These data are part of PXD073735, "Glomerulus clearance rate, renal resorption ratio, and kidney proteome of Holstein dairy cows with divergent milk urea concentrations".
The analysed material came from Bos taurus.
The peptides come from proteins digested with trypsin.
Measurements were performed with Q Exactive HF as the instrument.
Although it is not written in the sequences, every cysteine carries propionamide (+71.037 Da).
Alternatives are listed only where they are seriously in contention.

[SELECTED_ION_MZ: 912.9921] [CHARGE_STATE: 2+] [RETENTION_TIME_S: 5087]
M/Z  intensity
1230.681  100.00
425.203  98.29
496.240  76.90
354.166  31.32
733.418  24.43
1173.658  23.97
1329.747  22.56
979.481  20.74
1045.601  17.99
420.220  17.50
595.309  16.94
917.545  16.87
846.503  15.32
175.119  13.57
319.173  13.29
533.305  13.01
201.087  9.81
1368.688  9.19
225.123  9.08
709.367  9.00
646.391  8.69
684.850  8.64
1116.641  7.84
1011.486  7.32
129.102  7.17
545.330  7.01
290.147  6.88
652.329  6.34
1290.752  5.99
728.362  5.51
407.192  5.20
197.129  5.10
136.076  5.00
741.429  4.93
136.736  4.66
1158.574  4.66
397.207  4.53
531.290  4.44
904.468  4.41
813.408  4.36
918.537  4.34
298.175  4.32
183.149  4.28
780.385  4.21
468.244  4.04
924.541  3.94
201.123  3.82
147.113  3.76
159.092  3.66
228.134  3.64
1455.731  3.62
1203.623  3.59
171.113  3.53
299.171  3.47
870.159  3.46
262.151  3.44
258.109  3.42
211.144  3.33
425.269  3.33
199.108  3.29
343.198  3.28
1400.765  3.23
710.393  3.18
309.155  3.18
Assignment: [-17.0265]-QLEAAVGGAQALSLLTGSR (very high, 99%)
Modified residues: cyclisation to pyroglutamate on the N-terminus
Elemental formula: C78H133N23O27
Calculated mass: 1823.9741 Da
Explained intensity: 79%
Backbone bonds with an ion: 17 of 18
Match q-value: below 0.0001
From protein: Xylulose kinase (XYLB, Q3SYZ6)
Position in protein: 148-166
Observed mass: 1823.970 Da
Fragment ions: 171.113: int(AV), 175.119: y1, 197.129: a2, 201.087: int(EA), 201.123: int(LS), 225.123: b2, 228.134: int(AVG), 262.151: y2, 299.171: int(AAVG), 319.173: y3, 354.166: b3, 397.207: a4, 407.192: b4-H2O, 420.220: y4, 425.203: b4, 468.244: a5, 496.240: b5, 533.305: y5, 595.309: b6, 646.391: y6, 652.329: b7, 733.418: y7, 780.385: b9, 846.503: y8, 917.545: y9, 979.481: b11, 1045.601: y10, 1116.641: y11, 1173.658: y12, 1230.681: y13, 1329.747: y14